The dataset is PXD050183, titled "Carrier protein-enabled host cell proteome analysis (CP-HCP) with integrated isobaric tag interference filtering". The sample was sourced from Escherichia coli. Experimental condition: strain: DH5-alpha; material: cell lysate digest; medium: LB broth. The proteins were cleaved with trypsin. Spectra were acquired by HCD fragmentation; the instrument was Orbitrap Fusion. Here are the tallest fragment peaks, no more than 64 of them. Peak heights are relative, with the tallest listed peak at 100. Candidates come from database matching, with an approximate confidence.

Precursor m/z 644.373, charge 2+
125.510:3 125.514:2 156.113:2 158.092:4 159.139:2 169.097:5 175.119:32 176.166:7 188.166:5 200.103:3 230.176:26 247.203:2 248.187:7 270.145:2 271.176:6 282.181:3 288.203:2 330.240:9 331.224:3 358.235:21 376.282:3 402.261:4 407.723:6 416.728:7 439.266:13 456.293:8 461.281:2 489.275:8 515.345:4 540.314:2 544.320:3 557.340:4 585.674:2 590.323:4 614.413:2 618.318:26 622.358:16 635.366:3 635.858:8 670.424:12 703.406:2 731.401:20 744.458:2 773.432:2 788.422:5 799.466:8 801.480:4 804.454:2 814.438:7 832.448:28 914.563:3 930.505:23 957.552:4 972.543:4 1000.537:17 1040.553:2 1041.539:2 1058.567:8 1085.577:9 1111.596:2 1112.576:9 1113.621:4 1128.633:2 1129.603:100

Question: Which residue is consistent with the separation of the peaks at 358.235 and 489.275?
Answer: The match is methionine (M): gap 131.040, residue mass 131.040.

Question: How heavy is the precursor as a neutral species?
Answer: Applying (m/z − 1.00728) × 2 yields 1286.731 Da.

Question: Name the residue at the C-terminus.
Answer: Arginine, R.

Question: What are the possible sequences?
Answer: (tmt)-QMEITPAIR
Posterior probability: 99%

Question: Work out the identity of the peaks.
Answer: 175.119 y1, 288.203 y2, 456.293 y4, 557.340 y5, 670.424 y6, 799.466 y7, 930.505 y8, 358.235 b1, 489.275 b2, 618.318 b3, 731.401 b4, 832.448 b5, 1000.537 b7, 1113.621 b8, 158.092 y1-NH3, 271.176 y2-NH3, 439.266 y4-NH3, 540.314 y5-NH3, 814.438 b5-H2O, 330.240 a1, 461.281 a2, 590.323 a3, 703.406 a4, 804.454 a5, 972.543 a7, 635.366 precursor-H2O(2+), 635.858 precursor-NH3(2+), 169.097 internal PA, 270.145 internal TPA, 282.181 internal PAI

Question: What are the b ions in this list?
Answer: b1, b2, b3, b4, b5, b7 and b8.

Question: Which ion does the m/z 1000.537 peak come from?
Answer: For m/z 1000.537, the assignment is b7: the first 7 residues (QMEITPA), charge 1+.

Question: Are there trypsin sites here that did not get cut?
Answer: Zero missed sites.

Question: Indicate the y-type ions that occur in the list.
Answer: y1, y2, y4, y5, y6, y7 and y8.